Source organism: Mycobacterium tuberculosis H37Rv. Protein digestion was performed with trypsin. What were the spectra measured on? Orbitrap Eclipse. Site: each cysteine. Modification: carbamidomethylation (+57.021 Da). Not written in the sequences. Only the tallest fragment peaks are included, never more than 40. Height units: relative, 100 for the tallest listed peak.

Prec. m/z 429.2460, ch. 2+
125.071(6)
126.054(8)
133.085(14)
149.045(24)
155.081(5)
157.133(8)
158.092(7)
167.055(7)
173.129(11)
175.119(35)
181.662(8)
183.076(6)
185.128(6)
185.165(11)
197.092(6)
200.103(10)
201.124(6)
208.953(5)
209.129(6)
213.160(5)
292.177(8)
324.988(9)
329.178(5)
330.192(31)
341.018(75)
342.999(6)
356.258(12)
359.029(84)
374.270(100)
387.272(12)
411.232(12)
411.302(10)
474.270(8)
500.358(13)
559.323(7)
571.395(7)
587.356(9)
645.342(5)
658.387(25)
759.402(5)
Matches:
1. AQALVAER	very strong
Elemental formula: C36H64N12O12
Theoretical neutral mass: 856.4767 Da
Intensity explained: 16%
Source protein: Peptidase M20 domain-containing protein 2 (amiB1, L7N690)
Position in protein: 45-52
Taxon: Mycobacterium tuberculosis
Observed mass: 856.477 Da
Residues whose order the peaks leave open: A1-Q2, V5-E7
Fragment ions: 175.119 = y1, 658.387 = y6, 200.103 = b2, 587.356 = y5, 474.270 = y4, 158.092 = y1-NH3, 183.076 = b2-NH3